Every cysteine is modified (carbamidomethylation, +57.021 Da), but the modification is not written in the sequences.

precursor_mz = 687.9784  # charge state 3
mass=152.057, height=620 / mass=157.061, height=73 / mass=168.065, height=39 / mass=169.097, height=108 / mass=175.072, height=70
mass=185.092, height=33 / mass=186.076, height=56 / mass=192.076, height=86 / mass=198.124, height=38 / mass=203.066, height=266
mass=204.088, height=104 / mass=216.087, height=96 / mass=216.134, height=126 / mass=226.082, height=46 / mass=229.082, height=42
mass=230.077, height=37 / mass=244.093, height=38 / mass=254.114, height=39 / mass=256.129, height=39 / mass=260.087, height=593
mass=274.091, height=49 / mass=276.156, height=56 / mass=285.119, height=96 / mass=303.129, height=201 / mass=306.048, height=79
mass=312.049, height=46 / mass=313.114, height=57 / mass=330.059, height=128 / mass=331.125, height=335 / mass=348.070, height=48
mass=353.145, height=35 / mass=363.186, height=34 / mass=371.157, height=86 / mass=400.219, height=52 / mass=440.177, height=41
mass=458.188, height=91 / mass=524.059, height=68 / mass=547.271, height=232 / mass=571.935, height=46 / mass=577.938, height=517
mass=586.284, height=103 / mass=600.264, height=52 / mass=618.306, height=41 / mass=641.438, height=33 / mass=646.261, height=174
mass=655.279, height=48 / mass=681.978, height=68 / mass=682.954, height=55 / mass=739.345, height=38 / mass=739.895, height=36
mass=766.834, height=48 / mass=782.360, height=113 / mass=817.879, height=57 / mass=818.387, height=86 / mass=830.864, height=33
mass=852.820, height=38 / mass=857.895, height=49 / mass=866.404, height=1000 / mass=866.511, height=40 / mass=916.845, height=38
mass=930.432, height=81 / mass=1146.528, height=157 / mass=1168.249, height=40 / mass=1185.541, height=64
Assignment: SDGAPASDSKPGSSEAAPSSKE, probability 99%
Explained intensity: 57%; Bonds covered: 11 of 21; Stretches of unproven order: S1-D2, S7-K10, P11-S14, E15-A16, P18-S19, K21-E22
Annotation:
y_2+ +KE 276.156
y_3+ +S 363.186
y_5+ +PS 547.271
y_6+ +A 618.306
y_8+ +EA 818.387
y_12+ 1146.528
y_16++ 782.360
y_17++ +A 817.879
y_18++ +P 866.404
y_20++ +GA 930.432
b_2+ +SD 203.066
b_3+ +G 260.087
b_4+ +A 331.125
y_18-NH3++ 857.895
b_4-H2O+ 313.114
a_2+ 175.072
a_4+ 303.129
precursor-H2O+++ 681.978
internal AP 169.097
internal PS 185.092
internal SK-H2O 198.124
internal SK 216.134
internal DGA 244.093
internal PAS 256.129
internal PASD 371.157
internal PSSK 400.219
internal PASDS 458.188
internal PASDSK 586.284

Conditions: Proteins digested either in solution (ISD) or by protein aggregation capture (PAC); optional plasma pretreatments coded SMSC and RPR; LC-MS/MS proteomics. The digestion used trypsin. MS/MS fragmentation: HCD.